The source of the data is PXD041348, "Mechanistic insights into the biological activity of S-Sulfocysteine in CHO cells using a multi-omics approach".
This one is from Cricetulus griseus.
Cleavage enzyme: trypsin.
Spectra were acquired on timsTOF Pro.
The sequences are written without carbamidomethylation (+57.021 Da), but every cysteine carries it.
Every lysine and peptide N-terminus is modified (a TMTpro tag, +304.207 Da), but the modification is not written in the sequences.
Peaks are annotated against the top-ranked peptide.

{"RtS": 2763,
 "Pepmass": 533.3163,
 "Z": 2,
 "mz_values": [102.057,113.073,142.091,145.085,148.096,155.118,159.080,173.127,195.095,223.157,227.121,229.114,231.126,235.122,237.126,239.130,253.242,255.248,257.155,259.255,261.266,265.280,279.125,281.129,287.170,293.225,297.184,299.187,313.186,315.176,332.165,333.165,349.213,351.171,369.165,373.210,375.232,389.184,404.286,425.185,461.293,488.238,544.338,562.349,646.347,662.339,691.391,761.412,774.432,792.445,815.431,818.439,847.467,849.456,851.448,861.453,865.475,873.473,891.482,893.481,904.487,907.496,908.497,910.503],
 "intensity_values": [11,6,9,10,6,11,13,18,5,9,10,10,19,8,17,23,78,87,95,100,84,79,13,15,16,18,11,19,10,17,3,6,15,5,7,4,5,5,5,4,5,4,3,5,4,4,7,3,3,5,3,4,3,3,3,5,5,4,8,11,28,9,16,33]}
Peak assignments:
ion	m/z
y3	375.232
y6	662.339
b1	404.286
b2	461.293
b3	562.349
b4	691.391
b5	792.445
y2-NH3	257.155
b3-H2O	544.338
b5-H2O	774.432
First choice: VGTETVR
How sure: fairly high
Modified residues: only the fixed ones | Chemical formula: C39[13C]7H81N11[15N]2O15 | Calculated mass: 1064.6151 Da | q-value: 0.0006